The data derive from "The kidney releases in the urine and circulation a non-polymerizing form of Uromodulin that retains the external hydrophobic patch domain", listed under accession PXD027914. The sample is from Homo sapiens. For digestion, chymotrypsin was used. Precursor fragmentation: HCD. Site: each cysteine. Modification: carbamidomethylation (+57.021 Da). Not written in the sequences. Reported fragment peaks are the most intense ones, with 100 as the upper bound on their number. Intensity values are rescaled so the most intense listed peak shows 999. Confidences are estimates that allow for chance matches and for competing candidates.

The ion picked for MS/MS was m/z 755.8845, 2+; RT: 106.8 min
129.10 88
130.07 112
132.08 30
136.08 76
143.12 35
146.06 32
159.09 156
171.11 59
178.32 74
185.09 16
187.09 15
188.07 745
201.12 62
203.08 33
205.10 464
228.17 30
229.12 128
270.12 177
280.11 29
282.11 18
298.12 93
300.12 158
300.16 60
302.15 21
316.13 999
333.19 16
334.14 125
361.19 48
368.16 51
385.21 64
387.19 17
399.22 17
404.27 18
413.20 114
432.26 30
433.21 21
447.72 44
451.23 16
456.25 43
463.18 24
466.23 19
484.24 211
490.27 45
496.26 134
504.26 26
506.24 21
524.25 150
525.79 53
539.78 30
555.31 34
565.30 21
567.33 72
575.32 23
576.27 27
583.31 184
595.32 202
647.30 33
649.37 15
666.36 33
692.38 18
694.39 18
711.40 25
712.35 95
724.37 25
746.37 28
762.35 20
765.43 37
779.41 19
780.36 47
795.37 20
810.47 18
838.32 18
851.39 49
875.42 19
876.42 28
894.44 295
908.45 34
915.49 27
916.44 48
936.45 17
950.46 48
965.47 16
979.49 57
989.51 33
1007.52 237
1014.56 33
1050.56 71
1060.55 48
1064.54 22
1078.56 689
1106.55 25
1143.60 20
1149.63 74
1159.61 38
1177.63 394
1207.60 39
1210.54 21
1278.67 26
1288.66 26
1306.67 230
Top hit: VKGFYPSDIAVEW
Estimated probability: 99%
Modifications: none; Molecular formula: C73H103N15O20; Calculated monoisotopic mass: 1509.7504 Da; Share of listed intensity explained: 67%; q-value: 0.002; Order taken from the database: V1-K2, G3-F4
Peak identities:
m/z 136.08: immonium Y
m/z 143.12: AV-CO internal
m/z 159.09: immonium W
m/z 171.11: AV internal
m/z 185.09: PS internal
m/z 187.09: y1-H2O
m/z 201.12: DI-CO internal
m/z 205.10: y1
m/z 228.17: b2
m/z 229.12: DI internal
m/z 282.11: PSD-H2O internal
m/z 300.12: PSD internal
m/z 300.16: DIA internal
m/z 316.13: y2-H2O
m/z 333.19: KGF internal
m/z 334.14: y2
m/z 368.16: GFY internal
m/z 387.19: SDIA internal
m/z 399.22: DIAV internal
m/z 404.27: a4
m/z 413.20: PSDI internal
m/z 432.26: b4
m/z 433.21: y3
m/z 447.72: b8++
m/z 463.18: YPSD internal
m/z 484.24: PSDIA internal
m/z 496.26: KGFY internal
m/z 504.26: b9++
m/z 539.78: b10++
m/z 567.33: a5
m/z 583.31: PSDIAV internal
m/z 595.32: b5
m/z 692.38: b6
m/z 779.41: b7
m/z 876.42: b8-H2O
m/z 894.44: b8
m/z 916.44: y8
m/z 989.51: b9-H2O
m/z 1007.52: b9
m/z 1050.56: a10
m/z 1060.55: b10-H2O
m/z 1078.56: b10
m/z 1149.63: a11
m/z 1159.61: b11-H2O
m/z 1177.63: b11
m/z 1278.67: a12
m/z 1288.66: b12-H2O
m/z 1306.67: b12